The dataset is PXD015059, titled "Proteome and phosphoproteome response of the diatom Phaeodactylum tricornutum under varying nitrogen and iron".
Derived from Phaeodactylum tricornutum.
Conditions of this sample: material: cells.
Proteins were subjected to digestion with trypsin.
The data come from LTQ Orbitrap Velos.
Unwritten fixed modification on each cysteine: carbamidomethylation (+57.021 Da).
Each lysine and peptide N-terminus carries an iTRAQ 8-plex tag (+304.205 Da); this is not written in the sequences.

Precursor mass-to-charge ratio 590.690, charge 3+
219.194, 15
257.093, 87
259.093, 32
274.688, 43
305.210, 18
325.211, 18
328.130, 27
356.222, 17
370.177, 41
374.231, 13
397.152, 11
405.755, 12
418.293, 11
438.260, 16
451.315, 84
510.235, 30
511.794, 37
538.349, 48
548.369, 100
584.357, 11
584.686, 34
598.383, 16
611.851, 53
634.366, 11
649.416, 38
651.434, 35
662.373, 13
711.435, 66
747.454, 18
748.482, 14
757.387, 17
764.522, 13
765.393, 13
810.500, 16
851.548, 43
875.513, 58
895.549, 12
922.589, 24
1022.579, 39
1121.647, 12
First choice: LESLQFVTPK
Conf.: firm, 99%
Alternative assignments: none found
Modified residues: only the fixed ones
Molecular formula: C68[13C]14H136N18[15N]2O22
Intensity explained: 42%
Species: Phaeodactylum tricornutum
Precursor neutral mass: 1769.048 Da
Order not shown by the fragments: E2-S3
Fragment matches: {"274.688": "y2^2", "305.210": "cleaved tag", "325.211": "y3^2", "418.293": "b1", "451.315": "y1", "548.369": "y2", "584.686": "prec-H2O^3", "634.366": "b3", "649.416": "y3", "747.454": "b4", "748.482": "y4", "875.513": "b5", "895.549": "y5", "1022.579": "b6", "1121.647": "b7"}